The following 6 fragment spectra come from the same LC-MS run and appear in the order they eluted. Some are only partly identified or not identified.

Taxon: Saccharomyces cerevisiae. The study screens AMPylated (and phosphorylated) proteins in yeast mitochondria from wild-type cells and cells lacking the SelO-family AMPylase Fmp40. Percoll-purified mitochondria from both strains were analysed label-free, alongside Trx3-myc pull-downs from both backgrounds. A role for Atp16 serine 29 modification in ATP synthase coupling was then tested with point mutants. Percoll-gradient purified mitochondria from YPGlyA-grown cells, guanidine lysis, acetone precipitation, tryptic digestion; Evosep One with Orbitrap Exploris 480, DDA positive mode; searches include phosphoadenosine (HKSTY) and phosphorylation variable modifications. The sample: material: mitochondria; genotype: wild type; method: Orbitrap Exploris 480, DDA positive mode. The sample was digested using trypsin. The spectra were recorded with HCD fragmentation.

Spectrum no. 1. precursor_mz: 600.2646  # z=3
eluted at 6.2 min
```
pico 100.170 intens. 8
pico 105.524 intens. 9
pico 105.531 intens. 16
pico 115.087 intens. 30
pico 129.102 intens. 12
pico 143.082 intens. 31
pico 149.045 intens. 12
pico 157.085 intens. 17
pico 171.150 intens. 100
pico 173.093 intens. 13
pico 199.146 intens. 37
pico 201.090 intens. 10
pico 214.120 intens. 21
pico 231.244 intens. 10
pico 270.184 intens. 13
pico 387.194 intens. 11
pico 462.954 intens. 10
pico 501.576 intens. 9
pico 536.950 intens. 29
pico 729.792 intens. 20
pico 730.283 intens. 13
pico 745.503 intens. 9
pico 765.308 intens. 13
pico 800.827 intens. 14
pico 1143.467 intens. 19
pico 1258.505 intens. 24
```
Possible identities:
1. VVAAAEDDDNEQHEEK (very likely)
PTMs: none; Theoretical neutral mass: 1797.7653 Da; Measured neutral mass: 1797.772 Da
Peak identities: 115.087 AA-28 internal, 129.102 y(1)-18, 143.082 AA internal, 171.150 a(2), 173.093 AE-28 internal, 199.146 b(2), 201.090 AE internal, 214.120 AAA internal, 270.184 b(3), 387.194 y(3)-18, 729.792 y(12)^2+, 765.308 y(13)^2+, 800.827 y(14)^2+, 1143.467 y(9), 1258.505 y(10)

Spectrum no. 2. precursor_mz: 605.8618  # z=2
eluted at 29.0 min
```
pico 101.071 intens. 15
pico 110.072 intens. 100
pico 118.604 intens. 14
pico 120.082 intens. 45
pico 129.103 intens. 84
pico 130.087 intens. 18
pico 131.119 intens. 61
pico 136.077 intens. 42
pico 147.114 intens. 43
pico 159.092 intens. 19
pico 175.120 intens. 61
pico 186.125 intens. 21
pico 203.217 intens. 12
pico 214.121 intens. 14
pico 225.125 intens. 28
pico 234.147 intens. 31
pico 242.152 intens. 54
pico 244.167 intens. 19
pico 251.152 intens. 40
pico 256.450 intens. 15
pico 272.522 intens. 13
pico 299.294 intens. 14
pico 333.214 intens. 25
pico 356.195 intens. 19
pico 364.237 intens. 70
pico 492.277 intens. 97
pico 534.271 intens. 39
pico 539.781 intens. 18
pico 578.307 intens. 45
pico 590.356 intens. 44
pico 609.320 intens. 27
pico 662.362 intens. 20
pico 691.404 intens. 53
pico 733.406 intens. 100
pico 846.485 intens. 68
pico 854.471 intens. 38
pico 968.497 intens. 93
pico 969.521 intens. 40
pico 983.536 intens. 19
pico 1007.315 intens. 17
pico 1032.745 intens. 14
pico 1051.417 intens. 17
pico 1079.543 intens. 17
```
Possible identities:
1. ILHLAKPFDR with an M+1 precursor (near certain)
PTMs: none; Theoretical neutral mass: 1208.7030 Da; Measured neutral mass: 1209.709 Da (M+1 peak)
Peak identities: 110.072 imm(H), 120.082 imm(F), 175.120 y(1), 364.237 b(3), 492.277 y(8)^2+, 534.271 y(4), 662.362 y(5), 733.406 y(6), 846.485 y(7), 983.536 y(8)

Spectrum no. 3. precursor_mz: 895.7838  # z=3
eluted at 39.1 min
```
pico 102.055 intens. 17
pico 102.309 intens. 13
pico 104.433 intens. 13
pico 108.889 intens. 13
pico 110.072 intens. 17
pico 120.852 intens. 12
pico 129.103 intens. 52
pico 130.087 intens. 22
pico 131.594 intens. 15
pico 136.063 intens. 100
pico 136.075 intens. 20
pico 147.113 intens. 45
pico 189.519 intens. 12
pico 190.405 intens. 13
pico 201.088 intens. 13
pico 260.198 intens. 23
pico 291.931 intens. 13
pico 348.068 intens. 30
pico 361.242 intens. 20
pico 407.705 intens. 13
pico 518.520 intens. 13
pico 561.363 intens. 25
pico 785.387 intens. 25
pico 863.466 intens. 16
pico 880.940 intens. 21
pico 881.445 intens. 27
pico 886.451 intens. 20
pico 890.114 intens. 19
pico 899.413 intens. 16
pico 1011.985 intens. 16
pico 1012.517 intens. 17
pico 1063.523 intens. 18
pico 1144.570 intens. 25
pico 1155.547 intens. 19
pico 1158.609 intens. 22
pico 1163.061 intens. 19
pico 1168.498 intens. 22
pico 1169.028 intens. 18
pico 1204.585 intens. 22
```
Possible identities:
1. KGNVTYYEAEATSINPDRN(deam)TVTIK (likely)
Measured neutral mass: 2684.330 Da
Peak identities: 102.055 imm(E), 129.103 y(1)-18, 130.087 y(1)-17, 136.075 imm(Y), 147.113 y(1), 260.198 y(2), 361.242 y(3), 561.363 y(5), 890.114 p-17^3+, 1011.985 y(18)^2+, 1155.547 b(10), 1158.609 y(10), 1163.061 b(21)^2+, 1204.585 b(22)-18^2+

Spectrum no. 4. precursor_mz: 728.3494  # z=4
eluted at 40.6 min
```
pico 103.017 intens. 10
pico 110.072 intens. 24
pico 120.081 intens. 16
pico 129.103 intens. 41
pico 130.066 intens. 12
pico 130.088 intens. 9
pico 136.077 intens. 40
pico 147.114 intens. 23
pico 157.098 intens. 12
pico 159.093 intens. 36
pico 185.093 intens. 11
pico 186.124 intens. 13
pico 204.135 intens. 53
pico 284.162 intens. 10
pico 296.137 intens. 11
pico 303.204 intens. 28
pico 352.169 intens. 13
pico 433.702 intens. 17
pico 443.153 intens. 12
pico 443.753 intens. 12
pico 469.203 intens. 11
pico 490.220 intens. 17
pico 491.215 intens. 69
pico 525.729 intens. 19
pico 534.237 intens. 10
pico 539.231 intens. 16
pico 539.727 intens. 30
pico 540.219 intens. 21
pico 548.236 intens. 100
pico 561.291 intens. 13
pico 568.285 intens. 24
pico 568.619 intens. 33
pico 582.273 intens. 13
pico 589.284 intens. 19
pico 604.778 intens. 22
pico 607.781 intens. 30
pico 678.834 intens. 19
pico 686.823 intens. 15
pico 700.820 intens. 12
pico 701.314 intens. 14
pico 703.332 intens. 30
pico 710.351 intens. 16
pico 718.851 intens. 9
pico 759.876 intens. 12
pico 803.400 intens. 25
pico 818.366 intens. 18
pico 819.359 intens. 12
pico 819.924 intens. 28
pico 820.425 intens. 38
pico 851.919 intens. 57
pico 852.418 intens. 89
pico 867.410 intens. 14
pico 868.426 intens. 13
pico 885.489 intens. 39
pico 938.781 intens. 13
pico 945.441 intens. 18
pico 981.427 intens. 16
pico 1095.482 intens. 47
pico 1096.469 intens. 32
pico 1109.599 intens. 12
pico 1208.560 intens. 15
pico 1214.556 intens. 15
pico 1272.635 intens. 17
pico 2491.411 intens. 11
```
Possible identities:
1. TGHGHVNYN(deam)NIPSVM(ox)YSHPEVAWVGK (near certain)
PTMs: deamidation on N9 and oxidation on M15; Theoretical neutral mass: 2909.3555 Da; Measured neutral mass: 2909.368 Da
Peak identities: 110.072 imm(H), 129.103 y(1)-18, 130.088 y(1)-17, 136.077 imm(Y), 147.114 y(1), 157.098 VG internal, 159.093 imm(W), 185.093 PS internal, 186.124 y(2)-18, 204.135 y(2), 284.162 PSV internal, 296.137 b(3), 303.204 y(3), 352.169 b(7)^2+, 433.702 b(8)^2+, 490.220 b(5), 491.215 b(9)^2+, 539.231 b(10)-18^2+, 539.727 b(10)-17^2+, 548.236 b(10)^2+, 561.291 a(6), 568.285 y(15)^3+, 568.619 y(15)^3+ 13C, 589.284 b(6), 604.778 b(11)^2+, 703.332 b(7), 710.351 y(12)^2+, 759.876 y(13)^2+, 803.400 y(14)^2+, 819.924 y(15)-64^2+, 820.425 y(15)-64^2+ 13C, 851.919 y(15)^2+, 852.418 y(15)^2+ 13C, 885.489 y(8), 981.427 b(9), 1095.482 b(10), 1208.560 b(11), 1272.635 y(11)

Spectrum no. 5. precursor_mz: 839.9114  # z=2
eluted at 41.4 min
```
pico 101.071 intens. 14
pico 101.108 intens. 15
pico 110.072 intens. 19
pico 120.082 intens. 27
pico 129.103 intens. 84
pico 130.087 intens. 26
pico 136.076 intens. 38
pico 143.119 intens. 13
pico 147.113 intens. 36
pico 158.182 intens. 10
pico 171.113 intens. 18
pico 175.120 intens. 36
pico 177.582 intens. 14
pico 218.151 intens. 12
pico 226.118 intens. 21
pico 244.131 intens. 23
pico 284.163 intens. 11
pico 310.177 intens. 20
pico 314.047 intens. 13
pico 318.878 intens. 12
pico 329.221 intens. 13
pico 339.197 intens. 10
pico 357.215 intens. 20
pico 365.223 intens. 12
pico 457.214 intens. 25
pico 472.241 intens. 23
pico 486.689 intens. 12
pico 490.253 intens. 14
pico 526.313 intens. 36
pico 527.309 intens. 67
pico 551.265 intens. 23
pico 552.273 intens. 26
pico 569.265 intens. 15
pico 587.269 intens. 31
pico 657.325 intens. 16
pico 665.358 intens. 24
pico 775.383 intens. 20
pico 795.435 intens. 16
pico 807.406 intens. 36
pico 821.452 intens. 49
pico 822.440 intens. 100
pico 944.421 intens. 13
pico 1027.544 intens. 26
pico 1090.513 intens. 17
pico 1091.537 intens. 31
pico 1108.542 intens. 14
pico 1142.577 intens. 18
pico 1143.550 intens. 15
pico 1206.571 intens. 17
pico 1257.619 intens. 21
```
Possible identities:
1. KDIDN(deam)GYTLSLM(ox)YK with an M+1 precursor (very likely)
PTMs: deamidation on N5 and oxidation on M12; Theoretical neutral mass: 1676.7967 Da; Measured neutral mass: 1677.808 Da (M+1 peak)
Peak identities: 101.108 a(1), 129.103 y(1)-18, 130.087 y(1)-17, 136.076 imm(Y), 147.113 y(1), 226.118 b(2)-18, 244.131 b(2), 310.177 y(2), 329.221 a(3), 357.215 b(3), 457.214 y(3), 472.241 b(4), 569.265 b(5)-18, 587.269 b(5), 657.325 y(5), 807.406 p-64^2+, 1027.544 y(9)-64, 1090.513 b(10)-18, 1091.537 y(9), 1142.577 y(10)-64, 1206.571 y(10)

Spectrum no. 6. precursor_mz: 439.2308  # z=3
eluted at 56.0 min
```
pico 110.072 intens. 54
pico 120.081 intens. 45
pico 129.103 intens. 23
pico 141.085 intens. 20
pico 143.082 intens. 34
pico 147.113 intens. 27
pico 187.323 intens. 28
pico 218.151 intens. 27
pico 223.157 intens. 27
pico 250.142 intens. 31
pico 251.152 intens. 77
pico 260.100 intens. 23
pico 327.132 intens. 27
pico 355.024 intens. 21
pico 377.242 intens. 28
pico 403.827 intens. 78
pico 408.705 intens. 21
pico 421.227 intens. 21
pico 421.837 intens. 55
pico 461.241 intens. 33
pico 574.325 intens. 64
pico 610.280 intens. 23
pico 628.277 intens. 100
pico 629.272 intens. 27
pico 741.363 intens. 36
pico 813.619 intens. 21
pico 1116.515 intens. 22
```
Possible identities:
1. HLFDDILNEAK with an M+1 precursor (near certain)
PTMs: none; Theoretical neutral mass: 1313.6616 Da; Measured neutral mass: 1314.671 Da (M+1 peak)
Peak identities: 110.072 imm(H), 120.081 imm(F), 129.103 y(1)-18, 147.113 y(1), 218.151 y(2), 223.157 a(2), 251.152 b(2), 461.241 y(4), 574.325 y(5), 628.277 b(5), 741.363 b(6)